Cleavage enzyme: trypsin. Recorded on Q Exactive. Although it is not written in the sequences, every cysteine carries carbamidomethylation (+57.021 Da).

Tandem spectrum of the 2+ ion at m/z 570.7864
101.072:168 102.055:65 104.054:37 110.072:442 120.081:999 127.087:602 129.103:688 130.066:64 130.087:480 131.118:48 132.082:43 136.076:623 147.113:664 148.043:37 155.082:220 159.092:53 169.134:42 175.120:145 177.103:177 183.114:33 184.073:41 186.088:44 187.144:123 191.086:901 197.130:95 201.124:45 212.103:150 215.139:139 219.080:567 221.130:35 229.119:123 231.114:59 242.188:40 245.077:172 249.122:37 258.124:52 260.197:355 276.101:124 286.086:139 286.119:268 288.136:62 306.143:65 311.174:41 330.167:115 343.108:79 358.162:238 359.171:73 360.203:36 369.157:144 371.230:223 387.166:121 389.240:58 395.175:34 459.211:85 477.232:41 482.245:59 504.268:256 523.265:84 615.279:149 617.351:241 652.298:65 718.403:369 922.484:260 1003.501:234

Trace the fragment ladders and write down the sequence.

The precursor ion (m/z 570.7864, charge 2+) has a neutral mass of 1139.558 Da.

y ions in order from the C-terminus, measured from water plus a proton (19.018):
y1 147.113: +128.095 = K
y2 260.197: +113.084 = L/I
y3 389.240: +129.043 = E
y4 504.268: +115.028 = D
y5 617.351: +113.083 = L/I
y6 718.403: +101.052 = T
y8 922.484: +204.081 = a mass that would fit F + G
What remains between the final y ion and the whole peptide (MH+)? 218.08 = a mass that would fit A + M(+15.99), or M + S

b ions, from the N-terminus, starting at a proton (1.007):
b2 219.080: +218.073 = a mass that would fit A + M(+15.99), or M + S
b3 276.101: +57.021 = G

Across the two ladders, b 276.101 to the complement of y 718.403: 147.07 = F

Reading, N- to C-terminus: [218.073 Da]GFTLDELK (unresolved stretches are given as masses). Each L may be isoleucine.

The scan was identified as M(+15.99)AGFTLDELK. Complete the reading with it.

218.073 = M(+15.99)A (calculated 218.073)
Peptide mass: 1139.553 Da (calculated).

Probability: 99%
What each peak is:
147.11 → y1
260.20 → y2
389.24 → y3
504.27 → y4
617.35 → y5
718.40 → y6
922.48 → y8
219.08 → b2
276.10 → b3
129.10 → y1-H2O
130.09 → y1-NH3
242.19 → y2-H2O
371.23 → y3-H2O
155.08 → b2-CH4SO
212.10 → b3-CH4SO
359.17 → b4-CH4SO
191.09 → a2
187.14 → TL-CO internal
197.13 → TL-H2O internal
201.12 → LD-CO internal
215.14 → TL internal
221.13 → FT-CO internal
229.12 → LD internal
231.11 → FT-H2O internal
245.08 → DE internal
249.12 → FT internal
288.14 → GFT-H2O internal
306.14 → GFT internal
330.17 → TLD internal
358.16 → LDE internal
459.21 → TLDE internal
477.23 → FTLD internal
102.06 → immonium E
104.05 → immonium M
120.08 → immonium F